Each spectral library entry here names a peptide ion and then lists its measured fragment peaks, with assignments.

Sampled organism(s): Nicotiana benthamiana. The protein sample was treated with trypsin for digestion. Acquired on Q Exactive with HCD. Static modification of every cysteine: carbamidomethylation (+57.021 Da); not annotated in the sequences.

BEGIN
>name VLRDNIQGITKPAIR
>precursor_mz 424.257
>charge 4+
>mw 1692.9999
Mass                relative abundance  ion
168.076             4
169.096             4                   internal-PA
171.113             6                   internal-GI
173.128             8
175.119             20                  y1
185.164             11                  a2
186.086             4                   internal-QG
187.143             3                   internal-IT-CO
201.122             4
212.138             5                   internal-TK-H2O
213.159             5                   b2
215.139             4                   internal-IT
226.154             5                   internal-KP
228.649             12                  y4 2+
230.149             19                  internal-TK
244.164             14
253.165             3
254.150             5
277.157             4
288.202             5                   y2
299.171             3                   internal-IQG
299.668             3                   b5 2+
316.795             6
333.698             9
334.807             14
342.212             27                  y3-NH3
343.220             9                   y6 2+
359.238             7                   y3
373.190             4
379.807             3
383.189             3
428.273             28                  y8 2+
439.265             6                   y4-NH3
456.292             100                 y4
470.309             4
483.297             15                  y9-H2O 2+
483.791             28                  y9-NH3 2+
492.302             5                   y9 2+
494.624             4                   y13 3+
499.260             8                   internal-LRDN
515.761             3
526.643             3
526.977             4
527.318             4
532.317             10                  y14 3+
567.328             3
570.333             10                  a5
574.358             5
581.303             7                   b5-NH3
584.389             19                  y5
584.840             3
598.329             65                  b5
601.349             7
602.348             18
605.330             3
612.347             5
636.330             6
683.418             13                  a6
684.432             5
685.434             42                  y6
711.413             14                  b6
740.405             4
797.429             7
855.539             6                   y8
END
Reliability: near certain, 99%

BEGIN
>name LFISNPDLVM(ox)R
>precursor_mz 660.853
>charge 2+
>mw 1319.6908
Mass                relative abundance  ion
159.091             8
173.128             7                   internal-IS-CO
175.086             11
175.119             16                  y1
183.112             6                   internal-IS-H2O
183.149             12
185.164             9
186.087             8
187.144             11
199.180             7
201.122             16                  internal-IS
205.064             10
207.112             14
211.143             7
215.138             13
228.134             10
233.164             95                  a2
235.074             9
239.114             10
246.156             10
261.159             100                 b2
285.135             8
297.156             10                  internal-ISN-H2O
313.154             9
315.167             9                   internal-ISN
330.182             5
348.158             12
373.697             10                  y6 2+
374.244             9                   b3
470.309             7                   y4-CH4SO
475.250             11
503.262             7
534.309             14                  y4
543.315             8
560.278             54
568.293             6
574.319             8
574.844             8
575.338             10
647.294             6
649.330             5                   y5
651.362             11
682.387             50                  y6-CH4SO
687.403             13
715.379             6
746.385             87                  y6
773.389             18
775.407             8
796.431             16                  y7-CH4SO
800.491             11
822.410             16
860.422             38                  y7
875.484             11
883.459             55                  b8-NH3
891.493             7
947.459             67                  y8
950.467             5
959.496             12
996.546             28                  y9-CH4SO
1036.530            6
1060.545            36                  y9
1085.619            5
1106.569            7
1183.611            7
END
Reliability: near certain, 99%